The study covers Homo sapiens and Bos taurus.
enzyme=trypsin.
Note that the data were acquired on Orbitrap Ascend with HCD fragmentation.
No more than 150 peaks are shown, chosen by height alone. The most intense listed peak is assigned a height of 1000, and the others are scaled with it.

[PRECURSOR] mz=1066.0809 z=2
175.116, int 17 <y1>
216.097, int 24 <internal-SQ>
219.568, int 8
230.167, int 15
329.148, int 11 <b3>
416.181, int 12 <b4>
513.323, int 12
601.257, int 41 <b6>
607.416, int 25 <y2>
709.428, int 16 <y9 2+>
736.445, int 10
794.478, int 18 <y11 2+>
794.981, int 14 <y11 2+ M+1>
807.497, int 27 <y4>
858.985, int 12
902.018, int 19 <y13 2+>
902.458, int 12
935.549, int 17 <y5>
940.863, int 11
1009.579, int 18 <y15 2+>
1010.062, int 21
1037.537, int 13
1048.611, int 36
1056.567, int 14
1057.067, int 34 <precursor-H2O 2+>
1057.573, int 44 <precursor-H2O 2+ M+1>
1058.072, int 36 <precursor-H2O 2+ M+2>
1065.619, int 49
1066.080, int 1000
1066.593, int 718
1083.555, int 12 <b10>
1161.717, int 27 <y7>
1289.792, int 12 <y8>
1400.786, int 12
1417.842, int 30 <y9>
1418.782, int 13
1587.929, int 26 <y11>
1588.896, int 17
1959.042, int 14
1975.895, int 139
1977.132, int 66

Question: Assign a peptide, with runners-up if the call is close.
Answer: (ac)-ASQSQGIQQLLQAEK(tmtpro)R (99%)

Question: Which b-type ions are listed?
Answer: b3, b4, b6 and b10.

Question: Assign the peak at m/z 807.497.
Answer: m/z 807.497 is y4: the last 4 residues (AEKR), charge 1+.

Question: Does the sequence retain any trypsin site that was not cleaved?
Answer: Total missed: 1 (after K15).